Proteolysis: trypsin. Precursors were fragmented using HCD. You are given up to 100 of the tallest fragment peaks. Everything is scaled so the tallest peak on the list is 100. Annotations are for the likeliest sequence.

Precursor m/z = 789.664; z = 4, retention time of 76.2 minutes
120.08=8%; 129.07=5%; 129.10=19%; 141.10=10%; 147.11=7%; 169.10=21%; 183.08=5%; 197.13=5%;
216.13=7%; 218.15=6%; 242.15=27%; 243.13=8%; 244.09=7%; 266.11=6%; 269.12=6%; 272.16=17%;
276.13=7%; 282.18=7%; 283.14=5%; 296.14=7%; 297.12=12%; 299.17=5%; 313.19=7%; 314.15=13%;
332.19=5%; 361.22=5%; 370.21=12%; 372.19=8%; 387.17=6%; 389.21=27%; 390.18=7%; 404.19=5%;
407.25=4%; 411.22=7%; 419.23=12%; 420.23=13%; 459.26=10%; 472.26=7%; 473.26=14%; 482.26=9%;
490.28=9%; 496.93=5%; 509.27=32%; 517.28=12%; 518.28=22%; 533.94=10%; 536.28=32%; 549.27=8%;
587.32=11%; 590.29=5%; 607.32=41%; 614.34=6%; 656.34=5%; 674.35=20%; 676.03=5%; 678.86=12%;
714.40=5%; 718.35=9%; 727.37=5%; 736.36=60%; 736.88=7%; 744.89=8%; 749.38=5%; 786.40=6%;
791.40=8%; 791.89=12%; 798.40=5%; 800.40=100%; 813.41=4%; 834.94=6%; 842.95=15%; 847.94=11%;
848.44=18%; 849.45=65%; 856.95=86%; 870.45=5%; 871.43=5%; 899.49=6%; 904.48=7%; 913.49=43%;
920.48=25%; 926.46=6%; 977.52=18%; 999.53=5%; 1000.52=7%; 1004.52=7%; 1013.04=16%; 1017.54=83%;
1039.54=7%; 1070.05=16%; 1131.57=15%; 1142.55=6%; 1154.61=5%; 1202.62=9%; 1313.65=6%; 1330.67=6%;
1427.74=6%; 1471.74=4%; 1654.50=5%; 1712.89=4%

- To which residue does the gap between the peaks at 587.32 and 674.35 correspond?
  The residue mass of serine (S) is 87.03, which matches the gap of 87.03.

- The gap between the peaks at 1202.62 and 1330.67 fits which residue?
  Gap 128.05: glutamine (Q), residue mass 128.06.

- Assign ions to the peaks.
  147.11 → y1+
218.15 → y2+
332.19 → y3+
389.21 → y4+
536.28 → y5+
607.32 → y6+
736.36 → y7+
849.45 → y8+
920.48 → y9+
1017.54 → y10+
509.27 → y10++
1131.57 → y11+
1202.62 → y12+
1330.67 → y13+
842.95 → y16++
216.13 → b2+
459.26 → b4+
587.32 → b5+
674.35 → b6+
614.34 → b12++
678.86 → b13++
1471.74 → b14+
800.40 → b15++
533.94 → b15+++
1712.89 → b16+
856.95 → b16++
913.49 → b17++
977.52 → b18++
1013.04 → b19++
1070.05 → b20++
129.10 → y1-H2O+
372.19 → y4-NH3+
590.29 → y6-NH3+
718.35 → y7-H2O+
999.53 → y10-H2O+
1000.52 → y10-NH3+
1313.65 → y13-NH3+
656.34 → b6-H2O+
727.37 → b14-H2O++
791.40 → b15-H2O++
791.89 → b15-NH3++
847.94 → b16-H2O++
848.44 → b16-NH3++
904.48 → b17-H2O++
1004.52 → b19-NH3++
141.10 → PA-CO internal
169.10 → PA internal
242.15 → QI internal
243.13 → LE internal
244.09 → DQ internal
272.16 → GTL internal
276.13 → AFG internal
282.18 → PAL internal
283.14 → ANP internal
313.19 → IQA internal
314.15 → QAN internal
370.21 → SPGK internal
390.18 → AFGN internal
411.22 → PALE internal
482.26 → PALEA internal
120.08 → imm. F

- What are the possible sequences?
  SKKDQSPGKGTLEDQIIQANPALEAFGNAK [99%]